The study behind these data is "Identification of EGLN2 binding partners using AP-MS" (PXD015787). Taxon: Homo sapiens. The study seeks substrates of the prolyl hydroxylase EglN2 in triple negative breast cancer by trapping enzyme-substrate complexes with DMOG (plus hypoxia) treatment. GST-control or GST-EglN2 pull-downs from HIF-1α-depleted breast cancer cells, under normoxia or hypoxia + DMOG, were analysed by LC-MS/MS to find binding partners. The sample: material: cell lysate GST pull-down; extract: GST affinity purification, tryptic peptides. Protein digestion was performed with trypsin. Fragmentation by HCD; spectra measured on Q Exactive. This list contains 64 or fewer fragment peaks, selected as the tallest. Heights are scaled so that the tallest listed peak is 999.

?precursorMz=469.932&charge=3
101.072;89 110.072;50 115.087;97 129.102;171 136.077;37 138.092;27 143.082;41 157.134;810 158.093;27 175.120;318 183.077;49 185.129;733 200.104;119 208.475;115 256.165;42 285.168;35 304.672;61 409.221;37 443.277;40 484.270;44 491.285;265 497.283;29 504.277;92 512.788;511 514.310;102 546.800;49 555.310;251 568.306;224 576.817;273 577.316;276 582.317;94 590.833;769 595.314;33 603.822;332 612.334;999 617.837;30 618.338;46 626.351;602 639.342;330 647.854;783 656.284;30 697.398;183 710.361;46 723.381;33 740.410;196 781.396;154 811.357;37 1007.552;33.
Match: LAAQGARPEAPK(carb)R [85%]
Molecular formula: C59H102N22O18
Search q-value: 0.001
Organism: Homo sapiens
Observed mass: 1406.774 Da
Peak labels:
175.120,y1
443.277,y3
514.310,y4
740.410,y6
484.270,y8^2
512.788,y9^2
576.817,y10^2
612.334,y11^2
647.854,y12^2
185.129,b2
256.165,b3
158.093,y1-NH3
497.283,y4-NH3
723.381,y6-NH3
1007.552,y9-NH3
504.277,y9-NH3^2
568.306,y10-NH3^2
603.822,y11-NH3^2
639.342,y12-NH3^2
157.134,a2
115.087,int(AA-CO)
143.082,int(AA)
200.104,int(AQ)
285.168,int(GAR)
101.072,imm Q
577.316,y10^2 isotope